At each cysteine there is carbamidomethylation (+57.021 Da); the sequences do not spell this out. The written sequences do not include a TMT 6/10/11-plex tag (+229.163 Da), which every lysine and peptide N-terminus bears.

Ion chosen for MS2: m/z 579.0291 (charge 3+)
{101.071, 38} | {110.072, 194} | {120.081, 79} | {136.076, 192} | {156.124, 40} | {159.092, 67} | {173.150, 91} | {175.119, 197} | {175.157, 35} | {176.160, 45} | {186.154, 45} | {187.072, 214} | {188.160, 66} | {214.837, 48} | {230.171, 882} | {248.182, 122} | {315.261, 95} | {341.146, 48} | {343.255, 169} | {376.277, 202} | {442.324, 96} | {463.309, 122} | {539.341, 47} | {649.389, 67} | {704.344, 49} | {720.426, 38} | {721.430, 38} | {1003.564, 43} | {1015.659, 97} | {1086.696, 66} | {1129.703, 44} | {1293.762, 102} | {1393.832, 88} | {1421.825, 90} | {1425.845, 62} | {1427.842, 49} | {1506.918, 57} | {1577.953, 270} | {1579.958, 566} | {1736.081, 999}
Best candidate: LVSKEAWSK
Estimated confidence: 99%
Monoisotopic mass: 1734.0648 Da
Precursor mass error: +0.4 ppm
Share of listed intensity explained: 34%
Cleavages seen: 6 of 8
Protein match: Ubiquitin carboxyl-terminal hydrolase 48 (USP48, Q86UV5)
Protein positions: 666-674
Taxon: Homo sapiens
Neutral mass: 1734.065 Da
Stretches of unproven order: S3-E5
Peaks accounted for:
{101.071, 38} "none" | {110.072, 194} "none" | {120.081, 79} "none" | {136.076, 192} "none" | {156.124, 40} "none" | {159.092, 67} "W immonium" | {173.150, 91} "none" | {175.119, 197} "none" | {175.157, 35} "none" | {176.160, 45} "none" | {186.154, 45} "none" | {187.072, 214} "none" | {188.160, 66} "none" | {214.837, 48} "none" | {230.171, 882} "tag ion" | {248.182, 122} "none" | {315.261, 95} "a1+" | {341.146, 48} "none" | {343.255, 169} "b1+" | {376.277, 202} "y1+" | {442.324, 96} "b2+" | {463.309, 122} "y2+" | {539.341, 47} "none" | {649.389, 67} "y3+" | {704.344, 49} "none" | {720.426, 38} "y4+" | {721.430, 38} "none" | {1003.564, 43} "none" | {1015.659, 97} "b5+" | {1086.696, 66} "b6+" | {1129.703, 44} "none" | {1293.762, 102} "y7+" | {1393.832, 88} "none" | {1421.825, 90} "none" | {1425.845, 62} "none" | {1427.842, 49} "none" | {1506.918, 57} "none" | {1577.953, 270} "none" | {1579.958, 566} "none" | {1736.081, 999} "none"

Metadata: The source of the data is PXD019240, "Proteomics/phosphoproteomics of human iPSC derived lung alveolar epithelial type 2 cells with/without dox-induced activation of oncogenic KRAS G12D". Material from Homo sapiens was analysed. Experimental condition: strain: iPSC line with NKX2-1 GFP and SFTPC tdTomato reporters; material: iPSC-derived alveolar epithelial type 2 cells; genotype: doxycycline-inducible KRAS G12D in AAVS1; extract: whole proteome; tmt mix: doxycycline vs vehicle. Proteins were cut into peptides with trypsin. Acquired on Q Exactive HF-X. These are deconvoluted peaks, so an ion of higher charge, the precursor included, can appear at its 1+ m/z.